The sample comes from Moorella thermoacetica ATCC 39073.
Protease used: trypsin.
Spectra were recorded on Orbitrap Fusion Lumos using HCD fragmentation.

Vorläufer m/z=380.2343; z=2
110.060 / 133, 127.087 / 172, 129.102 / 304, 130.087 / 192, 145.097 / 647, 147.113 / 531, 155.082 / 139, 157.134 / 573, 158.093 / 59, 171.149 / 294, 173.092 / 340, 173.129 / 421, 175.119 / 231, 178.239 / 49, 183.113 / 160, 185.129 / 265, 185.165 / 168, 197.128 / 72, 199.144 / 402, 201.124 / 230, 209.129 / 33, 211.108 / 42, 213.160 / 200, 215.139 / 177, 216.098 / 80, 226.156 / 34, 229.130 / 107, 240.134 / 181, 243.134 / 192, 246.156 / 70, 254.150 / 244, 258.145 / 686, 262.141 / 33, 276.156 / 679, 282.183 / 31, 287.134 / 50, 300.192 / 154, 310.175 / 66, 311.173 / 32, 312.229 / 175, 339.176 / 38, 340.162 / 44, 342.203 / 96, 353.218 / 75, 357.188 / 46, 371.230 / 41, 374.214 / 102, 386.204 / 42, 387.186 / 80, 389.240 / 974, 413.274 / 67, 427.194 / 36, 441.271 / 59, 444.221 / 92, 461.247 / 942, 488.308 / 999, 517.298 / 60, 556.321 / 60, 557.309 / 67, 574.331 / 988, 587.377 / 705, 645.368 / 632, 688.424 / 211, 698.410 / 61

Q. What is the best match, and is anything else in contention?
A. ATVVLEK
Posterior probability: 99%

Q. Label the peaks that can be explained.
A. 147.11 is y1, 276.16 is y2, 389.24 is y3, 488.31 is y4, 587.38 is y5, 688.42 is y6, 173.09 is b2, 371.23 is b4, 129.10 is y1-H2O, 130.09 is y1-NH3, 258.15 is y2-H2O, 155.08 is b2-H2O, 254.15 is b3-H2O, 353.22 is b4-H2O, 145.10 is a2, 171.15 is internal-VV-CO, 173.13 is internal-TV-CO, 183.11 is internal-TV-H2O, 185.17 is internal-VL-CO, 199.14 is internal-VV, 201.12 is internal-TV, 213.16 is internal-VL, 215.14 is internal-LE-CO, 243.13 is internal-LE, 282.18 is internal-TVV-H2O, 300.19 is internal-TVV, 312.23 is internal-VVL, 342.20 is internal-VLE, 413.27 is internal-TVVL, 441.27 is internal-VVLE